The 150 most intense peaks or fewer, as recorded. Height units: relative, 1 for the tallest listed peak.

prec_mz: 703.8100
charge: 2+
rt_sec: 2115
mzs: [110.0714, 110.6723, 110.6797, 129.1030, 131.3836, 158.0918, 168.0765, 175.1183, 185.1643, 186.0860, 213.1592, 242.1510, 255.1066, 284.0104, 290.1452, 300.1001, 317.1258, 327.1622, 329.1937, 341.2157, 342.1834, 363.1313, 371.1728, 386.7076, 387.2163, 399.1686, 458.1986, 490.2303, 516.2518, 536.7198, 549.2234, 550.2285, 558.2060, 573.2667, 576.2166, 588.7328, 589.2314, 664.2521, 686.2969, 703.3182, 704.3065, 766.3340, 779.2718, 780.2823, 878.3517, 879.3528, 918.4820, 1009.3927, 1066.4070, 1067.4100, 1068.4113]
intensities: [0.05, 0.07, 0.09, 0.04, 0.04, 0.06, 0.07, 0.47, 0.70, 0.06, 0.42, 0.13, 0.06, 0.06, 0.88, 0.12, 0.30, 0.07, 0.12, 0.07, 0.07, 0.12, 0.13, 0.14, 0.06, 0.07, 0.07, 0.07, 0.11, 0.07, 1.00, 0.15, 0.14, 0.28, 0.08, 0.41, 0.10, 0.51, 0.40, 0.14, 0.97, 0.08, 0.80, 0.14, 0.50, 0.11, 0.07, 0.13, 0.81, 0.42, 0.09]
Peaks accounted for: 175.1183 (y1), 290.1452 (y2), 549.2234 (y5), 664.2521 (y6), 779.2718 (y7), 878.3517 (y8), 1009.3927 (y9), 1066.4070 (y10), 213.1592 (b2), 341.2157 (b3), 158.0918 (y1-NH3), 588.7328 (y11-H2O++), 185.1643 (a2), 186.0860 (int(QG)), 242.1510 (int(LQ)), 317.1258 (int(QGM)), 550.2285 (y5 M+1), 589.2314 (y11-H2O++ M+1), 780.2823 (y7 M+1), 879.3528 (y8 M+1), 1067.4100 (y10 M+1), 1068.4113 (y10 M+2)
Peptide call: VLQGMVDDGSDDR
ID confidence: high, 99%
Modifications: none | Formula: C55H91N17O24S | Monoisotopic mass: 1405.6144 Da | Explained intensity: 68% | Bond coverage: 9 of 12 | Stretches of unproven order: V1-L2, G9-D11

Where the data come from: Species sampled: Homo sapiens. Cleavage enzyme: trypsin. Fragmentation used: HCD.